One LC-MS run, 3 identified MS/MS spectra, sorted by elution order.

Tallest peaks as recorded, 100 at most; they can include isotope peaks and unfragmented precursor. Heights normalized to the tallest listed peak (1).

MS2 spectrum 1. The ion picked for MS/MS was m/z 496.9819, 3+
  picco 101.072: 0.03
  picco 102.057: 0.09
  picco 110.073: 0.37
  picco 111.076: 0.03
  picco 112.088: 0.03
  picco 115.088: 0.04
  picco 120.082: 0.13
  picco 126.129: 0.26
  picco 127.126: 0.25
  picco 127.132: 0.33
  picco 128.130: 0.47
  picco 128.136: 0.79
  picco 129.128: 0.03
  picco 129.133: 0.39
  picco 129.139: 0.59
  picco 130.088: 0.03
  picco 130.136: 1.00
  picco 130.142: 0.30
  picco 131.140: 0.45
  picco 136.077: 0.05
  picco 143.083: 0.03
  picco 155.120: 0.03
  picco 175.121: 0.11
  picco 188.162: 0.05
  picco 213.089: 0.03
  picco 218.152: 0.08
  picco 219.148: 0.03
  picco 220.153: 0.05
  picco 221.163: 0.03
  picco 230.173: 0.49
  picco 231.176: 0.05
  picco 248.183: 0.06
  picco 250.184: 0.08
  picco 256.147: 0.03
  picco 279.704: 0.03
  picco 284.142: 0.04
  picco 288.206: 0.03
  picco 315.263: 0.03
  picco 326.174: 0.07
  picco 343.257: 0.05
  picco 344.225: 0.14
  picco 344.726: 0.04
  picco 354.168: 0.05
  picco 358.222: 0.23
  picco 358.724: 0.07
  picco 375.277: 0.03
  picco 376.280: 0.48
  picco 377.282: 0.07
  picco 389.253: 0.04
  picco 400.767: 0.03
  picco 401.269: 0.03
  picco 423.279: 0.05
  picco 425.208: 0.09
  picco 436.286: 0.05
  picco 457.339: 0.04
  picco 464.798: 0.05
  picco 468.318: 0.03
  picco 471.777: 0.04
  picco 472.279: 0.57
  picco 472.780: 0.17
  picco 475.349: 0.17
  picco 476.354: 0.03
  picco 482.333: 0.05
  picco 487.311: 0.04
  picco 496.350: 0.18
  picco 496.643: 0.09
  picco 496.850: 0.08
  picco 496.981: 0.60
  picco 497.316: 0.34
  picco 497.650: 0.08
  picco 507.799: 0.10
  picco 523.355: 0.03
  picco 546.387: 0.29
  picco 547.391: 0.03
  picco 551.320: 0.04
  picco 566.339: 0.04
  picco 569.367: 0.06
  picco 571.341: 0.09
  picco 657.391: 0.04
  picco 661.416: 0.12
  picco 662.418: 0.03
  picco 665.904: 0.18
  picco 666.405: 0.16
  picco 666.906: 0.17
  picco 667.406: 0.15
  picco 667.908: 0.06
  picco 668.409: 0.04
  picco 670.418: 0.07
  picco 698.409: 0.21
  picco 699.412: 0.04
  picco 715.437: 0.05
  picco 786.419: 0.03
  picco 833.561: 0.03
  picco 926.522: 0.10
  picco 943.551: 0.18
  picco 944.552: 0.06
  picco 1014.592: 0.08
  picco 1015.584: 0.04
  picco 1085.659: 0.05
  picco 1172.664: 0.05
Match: [+229.1629]-LRSEIDAVK[+229.1629]
Assignment confidence: confident, 99%
Formula: C60[13C]8H119N15[15N]2O19 | Explained intensity: 73% | From protein: Keratin, type II cytoskeletal 75 (Krt75, Q8BGZ7) | Neutral mass: 1487.924 Da
Fragment assignments:
376.28  y1
475.35  y2
546.39  y3
661.42  y4
343.26  b1
250.18  b2^2
715.44  b4
358.22  b4^2
943.55  b6
472.28  b6^2
1014.59  b7
507.80  b7^2
457.34  y2-H2O
482.33  b2-NH3
569.37  b3-NH3
698.41  b4-NH3
926.52  b6-NH3
315.26  a1
496.98  prec^3
102.06  Imm-E
112.09  Imm-R-NH3
230.17  cleaved tag
126.13  reporter
127.13  reporter
127.13  reporter
128.13  reporter
128.14  reporter
129.13  reporter
129.13  reporter
129.14  reporter
130.14  reporter
130.14  reporter
131.14  reporter
231.18  cleaved tag 13C
358.72  b4^2 13C
377.28  y1 13C
472.78  b6^2 13C
476.35  y2 13C
497.32  prec^3 13C
497.65  prec^3 13C2
547.39  y3 13C
662.42  y4 13C
699.41  b4-NH3 13C
944.55  b6 13C

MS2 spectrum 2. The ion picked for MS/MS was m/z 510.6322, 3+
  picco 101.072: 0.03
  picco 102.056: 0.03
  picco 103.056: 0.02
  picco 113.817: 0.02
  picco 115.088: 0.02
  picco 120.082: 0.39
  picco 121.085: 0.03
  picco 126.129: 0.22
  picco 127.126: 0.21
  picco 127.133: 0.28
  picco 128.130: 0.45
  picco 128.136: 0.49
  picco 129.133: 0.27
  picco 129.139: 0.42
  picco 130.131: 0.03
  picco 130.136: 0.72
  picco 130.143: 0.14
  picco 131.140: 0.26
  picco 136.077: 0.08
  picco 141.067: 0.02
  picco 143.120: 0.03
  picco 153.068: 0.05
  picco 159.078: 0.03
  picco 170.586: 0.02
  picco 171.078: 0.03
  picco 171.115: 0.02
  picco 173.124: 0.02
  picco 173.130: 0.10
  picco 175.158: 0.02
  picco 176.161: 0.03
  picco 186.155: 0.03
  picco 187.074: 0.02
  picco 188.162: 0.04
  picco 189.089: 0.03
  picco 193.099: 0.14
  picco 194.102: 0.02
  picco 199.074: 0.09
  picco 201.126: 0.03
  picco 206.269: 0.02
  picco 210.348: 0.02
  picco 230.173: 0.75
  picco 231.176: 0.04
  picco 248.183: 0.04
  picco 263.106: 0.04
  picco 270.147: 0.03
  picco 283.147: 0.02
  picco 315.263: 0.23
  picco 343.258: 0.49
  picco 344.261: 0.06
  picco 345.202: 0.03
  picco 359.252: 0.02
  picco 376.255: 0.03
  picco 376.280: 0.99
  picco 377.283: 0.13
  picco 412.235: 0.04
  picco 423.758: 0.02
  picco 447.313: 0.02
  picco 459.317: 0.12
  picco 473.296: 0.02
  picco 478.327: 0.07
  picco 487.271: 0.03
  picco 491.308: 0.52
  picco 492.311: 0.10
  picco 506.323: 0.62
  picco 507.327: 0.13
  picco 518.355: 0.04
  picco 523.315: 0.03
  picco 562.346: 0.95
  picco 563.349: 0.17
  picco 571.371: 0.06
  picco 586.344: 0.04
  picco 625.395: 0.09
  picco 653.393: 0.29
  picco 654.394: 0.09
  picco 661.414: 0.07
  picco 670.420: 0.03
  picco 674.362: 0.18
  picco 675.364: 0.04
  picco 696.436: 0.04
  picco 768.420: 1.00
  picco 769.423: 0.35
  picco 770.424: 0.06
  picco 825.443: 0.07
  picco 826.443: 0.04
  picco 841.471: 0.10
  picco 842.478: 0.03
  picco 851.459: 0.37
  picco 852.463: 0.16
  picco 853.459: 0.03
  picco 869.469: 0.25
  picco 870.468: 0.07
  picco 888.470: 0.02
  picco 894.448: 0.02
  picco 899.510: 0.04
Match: [+229.1629]-LYFDTVADK[+229.1629]
Assignment confidence: confident, 99%
Formula: C66[13C]8H114N12[15N]2O20 | Explained intensity: 88% | From protein: Dual specificity protein phosphatase 14 (Dusp14, Q9JLY7) | Neutral mass: 1528.875 Da
Fragment assignments:
376.28  y1
491.31  y2
562.35  y3
661.41  y4
343.26  b1
506.32  b2
653.39  b3
768.42  b4
869.47  b5
359.25  y1-NH3
473.30  y2-H2O
851.46  b5-H2O
315.26  a1
478.33  a2
625.40  a3
841.47  a5
143.12  internal VA-CO
159.08  internal AD-CO
171.12  internal VA
173.13  internal TV-CO
187.07  internal AD
201.13  internal TV
263.11  internal FD
120.08  Imm-F
136.08  Imm-Y
230.17  cleaved tag
126.13  reporter
127.13  reporter
127.13  reporter
128.13  reporter
128.14  reporter
129.13  reporter
129.14  reporter
130.13  reporter
130.14  reporter
130.14  reporter
131.14  reporter
121.09  Imm-F 13C
231.18  cleaved tag 13C
344.26  b1 13C
377.28  y1 13C
492.31  y2 13C
507.33  b2 13C
563.35  y3 13C
654.39  b3 13C
769.42  b4 13C
770.42  b4 13C2
842.48  a5 13C
852.46  b5-H2O 13C
853.46  b5-H2O 13C2
870.47  b5 13C

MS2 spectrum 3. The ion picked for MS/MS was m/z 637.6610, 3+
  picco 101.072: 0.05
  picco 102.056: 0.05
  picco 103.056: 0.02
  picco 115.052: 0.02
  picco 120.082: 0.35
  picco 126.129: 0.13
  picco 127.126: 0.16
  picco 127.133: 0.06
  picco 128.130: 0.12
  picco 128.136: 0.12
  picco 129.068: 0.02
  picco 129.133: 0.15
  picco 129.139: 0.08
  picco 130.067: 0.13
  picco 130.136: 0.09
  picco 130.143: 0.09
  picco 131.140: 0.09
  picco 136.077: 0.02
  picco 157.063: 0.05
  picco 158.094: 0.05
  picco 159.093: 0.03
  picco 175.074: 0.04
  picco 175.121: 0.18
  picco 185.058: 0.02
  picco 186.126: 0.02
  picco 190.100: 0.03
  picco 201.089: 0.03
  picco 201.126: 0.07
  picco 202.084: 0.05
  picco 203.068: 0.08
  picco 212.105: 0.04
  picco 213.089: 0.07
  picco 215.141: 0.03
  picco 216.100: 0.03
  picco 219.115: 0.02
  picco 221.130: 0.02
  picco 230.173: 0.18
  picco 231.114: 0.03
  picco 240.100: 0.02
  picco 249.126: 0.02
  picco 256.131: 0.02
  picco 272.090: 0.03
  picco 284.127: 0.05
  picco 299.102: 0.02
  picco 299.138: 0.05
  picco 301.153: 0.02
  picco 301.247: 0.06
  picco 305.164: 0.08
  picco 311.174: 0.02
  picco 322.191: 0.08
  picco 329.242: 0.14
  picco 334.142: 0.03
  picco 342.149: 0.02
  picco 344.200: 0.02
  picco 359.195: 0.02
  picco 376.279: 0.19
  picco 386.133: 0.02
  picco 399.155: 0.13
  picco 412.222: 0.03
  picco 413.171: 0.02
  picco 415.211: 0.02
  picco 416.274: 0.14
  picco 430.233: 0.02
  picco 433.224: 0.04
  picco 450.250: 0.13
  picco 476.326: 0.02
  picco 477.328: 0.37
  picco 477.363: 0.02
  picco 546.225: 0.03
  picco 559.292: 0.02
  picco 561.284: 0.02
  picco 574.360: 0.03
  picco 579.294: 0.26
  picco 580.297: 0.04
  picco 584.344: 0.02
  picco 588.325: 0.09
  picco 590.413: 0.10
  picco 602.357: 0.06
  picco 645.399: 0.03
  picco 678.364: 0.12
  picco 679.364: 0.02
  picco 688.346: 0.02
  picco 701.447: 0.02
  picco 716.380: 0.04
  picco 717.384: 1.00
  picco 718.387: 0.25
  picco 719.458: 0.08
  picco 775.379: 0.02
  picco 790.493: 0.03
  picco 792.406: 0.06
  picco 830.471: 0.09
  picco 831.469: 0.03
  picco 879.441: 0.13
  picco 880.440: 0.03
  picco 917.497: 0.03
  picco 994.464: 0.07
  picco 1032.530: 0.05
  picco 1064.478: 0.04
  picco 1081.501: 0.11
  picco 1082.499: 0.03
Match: [+229.1629]-VSWDISDSNVEQFR
Assignment confidence: confident, 99%
Formula: C81[13C]4H128N21[15N]O28 | Explained intensity: 71% | From protein: Collagen alpha-1(XIV) chain (Col14a1, Q80X19) | Neutral mass: 1909.961 Da
Fragment assignments:
175.12  y1
322.19  y2
450.25  y3
579.29  y4
678.36  y5
792.41  y6
879.44  y7
994.46  y8
1081.50  y9
329.24  b1
416.27  b2
602.36  b3
717.38  b4
830.47  b5
917.50  b6
1032.53  b7
158.09  y1-NH3
305.16  y2-NH3
433.22  y3-NH3
561.28  y4-H2O
775.38  y6-NH3
1064.48  y9-NH3
584.34  b3-H2O
301.25  a1
574.36  a3
175.07  internal SD-CO
185.06  internal SD-H2O
201.13  internal IS
202.08  internal SN
203.07  internal SD
301.15  internal SNV
101.07  Imm-Q
102.06  Imm-E
120.08  Imm-F
159.09  Imm-W
230.17  cleaved tag
126.13  reporter
127.13  reporter
127.13  reporter
128.13  reporter
128.14  reporter
129.13  reporter
129.14  reporter
130.14  reporter
130.14  reporter
131.14  reporter
580.30  y4 13C
679.36  y5 13C
718.39  b4 13C
831.47  b5 13C
880.44  y7 13C
1082.50  y9 13C

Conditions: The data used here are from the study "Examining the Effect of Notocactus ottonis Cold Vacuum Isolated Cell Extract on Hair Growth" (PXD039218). Skin proteins extracted, FASP trypsin digestion, TMT 10-plex labelling, basic pH reversed-phase stage-tip fractionation into 12 fractions, LC-MS/MS on Q Exactive. Recorded for this sample: organism: Mus musculus; material: skin; treatment: vehicle (propylene glycol, ethanol, water); time: 1 week; fraction: 4. Proteolysis: trypsin. Acquired on Q Exactive with HCD.